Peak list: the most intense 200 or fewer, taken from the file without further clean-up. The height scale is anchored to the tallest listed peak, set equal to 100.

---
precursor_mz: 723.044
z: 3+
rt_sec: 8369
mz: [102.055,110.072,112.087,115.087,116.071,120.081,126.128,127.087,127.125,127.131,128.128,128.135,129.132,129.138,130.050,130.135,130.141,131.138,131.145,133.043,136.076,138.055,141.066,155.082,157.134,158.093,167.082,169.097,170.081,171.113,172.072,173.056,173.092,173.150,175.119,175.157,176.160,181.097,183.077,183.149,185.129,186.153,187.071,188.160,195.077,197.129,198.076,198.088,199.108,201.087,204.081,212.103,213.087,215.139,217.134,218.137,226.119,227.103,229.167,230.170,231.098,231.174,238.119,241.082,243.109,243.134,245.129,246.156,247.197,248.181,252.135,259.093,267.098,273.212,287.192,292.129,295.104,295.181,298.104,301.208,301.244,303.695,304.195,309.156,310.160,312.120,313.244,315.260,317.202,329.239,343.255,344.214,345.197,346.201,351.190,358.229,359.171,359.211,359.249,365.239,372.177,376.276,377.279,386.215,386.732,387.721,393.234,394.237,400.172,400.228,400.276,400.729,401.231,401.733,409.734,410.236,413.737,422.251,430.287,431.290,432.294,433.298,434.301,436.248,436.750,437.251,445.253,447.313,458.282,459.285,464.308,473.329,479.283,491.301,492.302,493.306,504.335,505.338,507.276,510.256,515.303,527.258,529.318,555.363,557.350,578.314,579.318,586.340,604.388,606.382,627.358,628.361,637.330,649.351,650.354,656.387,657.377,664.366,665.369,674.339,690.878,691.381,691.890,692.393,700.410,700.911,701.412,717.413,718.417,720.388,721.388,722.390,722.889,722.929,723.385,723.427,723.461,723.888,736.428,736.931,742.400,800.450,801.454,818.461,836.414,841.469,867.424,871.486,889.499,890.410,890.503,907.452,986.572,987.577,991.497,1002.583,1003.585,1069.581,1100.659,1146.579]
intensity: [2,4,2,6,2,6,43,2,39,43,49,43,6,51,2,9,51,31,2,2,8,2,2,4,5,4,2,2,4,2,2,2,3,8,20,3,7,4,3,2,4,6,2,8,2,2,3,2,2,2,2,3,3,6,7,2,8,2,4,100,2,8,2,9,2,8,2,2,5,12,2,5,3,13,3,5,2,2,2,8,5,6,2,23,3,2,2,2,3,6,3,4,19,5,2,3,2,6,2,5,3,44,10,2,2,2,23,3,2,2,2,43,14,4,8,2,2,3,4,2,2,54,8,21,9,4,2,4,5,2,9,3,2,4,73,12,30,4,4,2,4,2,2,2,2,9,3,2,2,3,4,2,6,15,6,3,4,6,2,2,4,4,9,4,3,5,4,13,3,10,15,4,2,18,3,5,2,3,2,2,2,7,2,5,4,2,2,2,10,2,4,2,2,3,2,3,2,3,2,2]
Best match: (tmt)-YVPQTALEEADGC(cam)AGK(tmt)
Conf.: 99%
PTMs: a TMT 6/10/11-plex tag on the N-terminus, carbamidomethylation on C13 and a TMT 6/10/11-plex tag on K16 | Calculated monoisotopic mass: 2166.1033 Da | Bonds covered: 13 of 15 | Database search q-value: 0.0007 | Observed mass: 2166.110 Da
Marked peaks: immonium E (102.055) | reporter (126.128) | reporter (127.125) | reporter (127.131) | reporter (128.128) | reporter (128.135) | reporter (129.132) | reporter (129.138) | reporter (130.135) | reporter (130.141) | reporter (131.138) | reporter (131.145) | immonium C(cam) (133.043) | immonium Y (136.076) | whole tag (230.170) | whole tag iso1 (231.174) | y(1)-NH3 (359.249) | a(1) (365.239) | internal-LEE (372.177) | y(1) (376.276) | y(1) iso1 (377.279) | b(1) (393.234) | b(1) iso1 (394.237) | y(2) (433.298) | y(2) iso1 (434.301) | a(2) (464.308) | b(2) (492.302) | b(2) iso1 (493.306) | y(3) (504.335) | y(3) iso1 (505.338) | y(4) (664.366) | y(4) iso1 (665.369) | b(4) (717.413) | b(4) iso1 (718.417) | y(5) (721.388) | y(5) iso1 (722.390) | b(5)-H2O (800.450) | b(5)-H2O iso1 (801.454) | b(5) (818.461) | y(6) (836.414) | b(6)-H2O (871.486) | b(6) (889.499) | b(6) iso1 (890.503) | y(7) (907.452) | b(7) (1002.583) | b(7) iso1 (1003.585)

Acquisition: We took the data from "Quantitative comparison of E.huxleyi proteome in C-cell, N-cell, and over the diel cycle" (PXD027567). The biological source of the sample is Emiliania huxleyi. Digested with trypsin. Instrument: Q Exactive HF; fragmentation: HCD.